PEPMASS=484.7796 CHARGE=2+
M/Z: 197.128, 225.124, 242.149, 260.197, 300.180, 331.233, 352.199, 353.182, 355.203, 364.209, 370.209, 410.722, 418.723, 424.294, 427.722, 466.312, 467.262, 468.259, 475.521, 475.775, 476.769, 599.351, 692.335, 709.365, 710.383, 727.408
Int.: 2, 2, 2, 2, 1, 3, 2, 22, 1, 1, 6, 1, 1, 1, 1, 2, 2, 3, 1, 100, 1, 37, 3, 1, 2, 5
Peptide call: QLQPGNAKL
Posterior probability: 99%
PTMs: none
Precursor error: -0.4 ppm
Explained intensity: 95%
Source protein: Sterol carrier protein 2 (SCP2, P22307)
Organism: Homo sapiens
Peak annotations: 225.124 -> b_2-NH3; 242.149 -> b_2; 260.197 -> y_2; 300.180 -> y_6²⁺; 331.233 -> y_3; 352.199 -> b_3-H2O; 353.182 -> b_3-NH3; 364.209 -> y_7²⁺; 370.209 -> b_3; 410.722 -> b_8-NH3²⁺; 467.262 -> b_4; 468.259 -> int PGNAK; 475.775 -> precursor-H2O²⁺; 599.351 -> y_6; 692.335 -> b_7-NH3; 709.365 -> b_7; 710.383 -> y_7-NH3; 727.408 -> y_7

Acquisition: Sample: Homo sapiens. The workflow contained no protease digestion step. Fragmentation was done with CID.